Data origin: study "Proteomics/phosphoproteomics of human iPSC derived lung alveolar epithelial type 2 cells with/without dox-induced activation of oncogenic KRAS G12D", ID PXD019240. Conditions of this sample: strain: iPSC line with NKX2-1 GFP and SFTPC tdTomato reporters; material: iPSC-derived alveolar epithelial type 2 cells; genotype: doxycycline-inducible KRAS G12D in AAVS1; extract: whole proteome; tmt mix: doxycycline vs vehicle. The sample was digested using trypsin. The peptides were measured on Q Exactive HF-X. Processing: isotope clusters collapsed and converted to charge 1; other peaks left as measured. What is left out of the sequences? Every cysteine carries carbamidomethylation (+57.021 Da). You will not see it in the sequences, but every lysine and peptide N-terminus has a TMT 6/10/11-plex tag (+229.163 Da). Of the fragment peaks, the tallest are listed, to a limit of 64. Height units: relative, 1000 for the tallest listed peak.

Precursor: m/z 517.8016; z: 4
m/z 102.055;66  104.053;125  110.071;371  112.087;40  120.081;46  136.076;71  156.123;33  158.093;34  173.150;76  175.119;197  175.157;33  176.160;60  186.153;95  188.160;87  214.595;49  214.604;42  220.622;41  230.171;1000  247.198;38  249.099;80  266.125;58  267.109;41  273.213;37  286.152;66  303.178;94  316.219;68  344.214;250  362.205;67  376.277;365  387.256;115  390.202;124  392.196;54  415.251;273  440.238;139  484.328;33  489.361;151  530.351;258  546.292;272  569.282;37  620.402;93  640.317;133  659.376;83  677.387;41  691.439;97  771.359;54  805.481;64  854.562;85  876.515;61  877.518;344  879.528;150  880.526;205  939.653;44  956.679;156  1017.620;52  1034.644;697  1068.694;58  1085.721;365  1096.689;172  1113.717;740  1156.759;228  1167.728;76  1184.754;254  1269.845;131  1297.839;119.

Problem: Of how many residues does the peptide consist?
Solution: It contains 13 residues.

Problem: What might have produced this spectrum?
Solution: RKQLEALMAEHQR
P(correct): 0.99

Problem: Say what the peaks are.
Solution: y1 175.12, y2 303.18, y3 440.24, y3^2+ 220.62, y4 569.28, y5 640.32, y6 771.36, b5 1113.72, b6 1184.75, b7 1297.84, y1-NH3 158.09, y2-NH3 286.15, b3-NH3 854.56, b4-NH3^2+ 484.33, b5-NH3 1096.69, b6-NH3 1167.73, a5 1085.72, a6 1156.76, a7 1269.85, immonium E 102.06, immonium M 104.05, immonium H 110.07, immonium R-NH3 112.09, tag ion 230.17

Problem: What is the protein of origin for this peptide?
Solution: Pericentriolar material 1 protein (PCM1, Q15154), residues 840 to 852.

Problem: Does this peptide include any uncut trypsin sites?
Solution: 2 altogether: after R1 and K2.

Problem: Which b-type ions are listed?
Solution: b5, b6 and b7.